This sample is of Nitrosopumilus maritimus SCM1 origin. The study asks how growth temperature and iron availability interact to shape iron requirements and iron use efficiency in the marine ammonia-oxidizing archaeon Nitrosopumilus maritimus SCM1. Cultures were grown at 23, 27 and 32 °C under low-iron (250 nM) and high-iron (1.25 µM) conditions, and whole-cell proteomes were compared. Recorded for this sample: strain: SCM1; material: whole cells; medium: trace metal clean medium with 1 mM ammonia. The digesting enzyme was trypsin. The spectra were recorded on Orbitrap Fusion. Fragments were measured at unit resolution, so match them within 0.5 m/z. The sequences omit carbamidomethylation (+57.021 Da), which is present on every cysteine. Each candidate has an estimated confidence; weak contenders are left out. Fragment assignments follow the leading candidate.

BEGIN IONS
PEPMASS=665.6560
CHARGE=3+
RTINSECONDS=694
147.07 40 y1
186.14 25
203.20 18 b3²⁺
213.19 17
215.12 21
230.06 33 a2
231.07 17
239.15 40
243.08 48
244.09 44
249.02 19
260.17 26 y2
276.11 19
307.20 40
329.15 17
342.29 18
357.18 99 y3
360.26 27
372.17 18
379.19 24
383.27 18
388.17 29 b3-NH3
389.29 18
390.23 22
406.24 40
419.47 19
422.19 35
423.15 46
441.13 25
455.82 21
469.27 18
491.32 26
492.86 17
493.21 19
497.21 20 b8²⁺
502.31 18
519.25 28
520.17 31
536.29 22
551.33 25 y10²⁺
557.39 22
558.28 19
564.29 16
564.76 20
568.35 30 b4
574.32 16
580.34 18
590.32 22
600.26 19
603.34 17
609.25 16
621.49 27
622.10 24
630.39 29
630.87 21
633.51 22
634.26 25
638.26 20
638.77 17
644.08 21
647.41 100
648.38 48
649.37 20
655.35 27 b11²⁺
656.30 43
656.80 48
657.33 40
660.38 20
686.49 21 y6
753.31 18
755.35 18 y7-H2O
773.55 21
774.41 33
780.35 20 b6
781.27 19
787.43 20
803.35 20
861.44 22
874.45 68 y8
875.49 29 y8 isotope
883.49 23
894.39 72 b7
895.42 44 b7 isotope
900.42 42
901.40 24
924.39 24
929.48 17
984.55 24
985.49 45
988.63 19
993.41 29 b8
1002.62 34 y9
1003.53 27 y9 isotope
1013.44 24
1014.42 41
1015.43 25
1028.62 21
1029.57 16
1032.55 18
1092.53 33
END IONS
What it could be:
1. KEM[+15.9949]YPDNVQTSSQNPLK: 99%
Molecular formula: C84H135N23O31S | Monoisotopic mass: 1993.9415 Da | Precursor mass error: +2.3 ppm | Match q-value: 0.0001 | Organism: Nitrosopumilus maritimus | Observed mass: 1993.946 Da | Residues whose order the peaks leave open: K1-M3, P5-D6, T10-S11, S12-N14